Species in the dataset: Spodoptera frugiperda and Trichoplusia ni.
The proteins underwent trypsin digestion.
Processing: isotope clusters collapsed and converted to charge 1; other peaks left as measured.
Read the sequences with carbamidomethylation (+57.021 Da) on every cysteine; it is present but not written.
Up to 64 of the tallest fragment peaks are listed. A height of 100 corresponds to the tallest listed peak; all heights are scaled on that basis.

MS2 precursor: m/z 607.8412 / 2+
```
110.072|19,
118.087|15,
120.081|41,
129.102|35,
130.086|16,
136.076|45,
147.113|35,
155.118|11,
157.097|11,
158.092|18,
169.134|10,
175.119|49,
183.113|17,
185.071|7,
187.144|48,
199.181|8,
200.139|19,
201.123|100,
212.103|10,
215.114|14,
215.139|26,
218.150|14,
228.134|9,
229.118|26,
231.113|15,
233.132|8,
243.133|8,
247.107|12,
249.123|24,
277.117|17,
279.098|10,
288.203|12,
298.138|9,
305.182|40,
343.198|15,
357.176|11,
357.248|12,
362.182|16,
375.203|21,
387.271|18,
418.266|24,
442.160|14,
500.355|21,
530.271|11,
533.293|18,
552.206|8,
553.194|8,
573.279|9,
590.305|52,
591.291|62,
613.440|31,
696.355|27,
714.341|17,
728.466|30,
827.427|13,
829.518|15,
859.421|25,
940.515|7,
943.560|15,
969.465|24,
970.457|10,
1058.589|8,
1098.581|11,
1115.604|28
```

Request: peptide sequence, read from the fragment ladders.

The 2+ precursor at m/z 607.8412 corresponds to a neutral mass of 1213.668 Da.

We read the y series from the C-terminus, starting from water plus a proton (19.018):
y1 175.119: +156.101 = R
y2 288.203: +113.084 = L/I
y3 387.271: +99.068 = V
y4 500.355: +113.084 = L/I
y5 613.440: +113.085 = L/I
y6 728.466: +115.026 = D
y7 829.518: +101.052 = T
y8 943.560: +114.042 = N
y9 1058.589: +115.029 = D
y10 1115.604: +57.015 = G
Last y -> MH+ (whole peptide): 99.07 = V

The matched sequence, VGDNTDLIVLR, has a theoretical mass of 1213.667 Da. The ladders do not distinguish L from I.

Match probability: 0.99
Explained peaks:
* 175.12 = y1
* 288.20 = y2
* 387.27 = y3
* 500.36 = y4
* 613.44 = y5
* 728.47 = y6
* 829.52 = y7
* 943.56 = y8
* 1058.59 = y9
* 1115.60 = y10
* 157.10 = b2
* 158.09 = y1-NH3
* 1098.58 = y10-NH3
* 129.10 = a2